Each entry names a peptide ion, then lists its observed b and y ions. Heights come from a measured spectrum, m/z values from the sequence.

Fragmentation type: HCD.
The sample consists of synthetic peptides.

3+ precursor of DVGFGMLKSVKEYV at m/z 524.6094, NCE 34
118.086 <11> <y1>
215.103 <30> <b2>
272.124 <5> <b3>
281.150 <31> <y2>
410.192 <2> <y3>
426.745 <2> <y7++>
483.287 <2> <y8++>
538.287 <8> <y4>
548.807 <3> <y9++>
577.318 <17> <y10++>
637.356 <2> <y5>
650.852 <9> <y11++>
679.363 <100> <y12++>
724.388 <9> <y6>
852.483 <10> <y7>
965.567 <6> <y8>
1153.629 <3> <y10>

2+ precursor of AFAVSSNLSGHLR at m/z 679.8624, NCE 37
175.119 <15> <y1>
219.113 <85> <b2>
288.203 <5> <y2>
290.150 <59> <b3>
341.703 <2> <y6++>
389.218 <2> <b4>
398.725 <3> <y7++>
425.262 <3> <y3>
442.241 <2> <y8++>
482.283 <9> <y4>
485.757 <3> <y9++>
569.315 <22> <y5>
682.399 <12> <y6>
796.442 <15> <y7>
883.474 <30> <y8>
970.506 <100> <y9>
1069.575 <27> <y10>
1140.612 <24> <y11>

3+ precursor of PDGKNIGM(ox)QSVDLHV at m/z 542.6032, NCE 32
118.086 <8> <y1>
213.087 <30> <b2>
255.145 <100> <y2>
270.108 <5> <b3>
313.169 <4> <b6++>
341.680 <3> <b7++>
368.229 <67> <y3>
398.203 <9> <b4>
399.211 <3> <y7++>
415.197 <18> <b8++>
472.729 <5> <y8++>
479.227 <8> <b9++>
483.256 <30> <y4>
501.240 <3> <y9++>
512.246 <15> <b5>
522.743 <9> <b10++>
582.325 <23> <y5>
625.330 <20> <b6>
629.790 <76> <b12++>
669.357 <44> <y6>
682.352 <10> <b7>
686.332 <5> <b13++>
707.361 <27> <y13++>
764.875 <51> <y14++>
797.415 <16> <y7>
829.387 <6> <b8>
944.451 <5> <y8>
1001.472 <20> <y9>
1114.556 <5> <y10>
1228.599 <5> <y11>
1258.573 <5> <b12>

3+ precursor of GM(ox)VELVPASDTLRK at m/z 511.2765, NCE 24
147.113 <2> <y1>
205.064 <50> <b2>
304.133 <13> <b3>
360.206 <2> <y6++>
433.175 <5> <b4>
444.251 <62> <y8++>
493.785 <25> <y9++>
517.346 <3> <y4>
546.259 <5> <b5>
550.327 <26> <y10++>
614.848 <58> <y11++>
632.373 <3> <y5>
645.328 <5> <b6>
664.383 <100> <y12++>
719.405 <6> <y6>
790.442 <4> <y7>
887.495 <67> <y8>
986.563 <3> <y9>
1099.647 <2> <y10>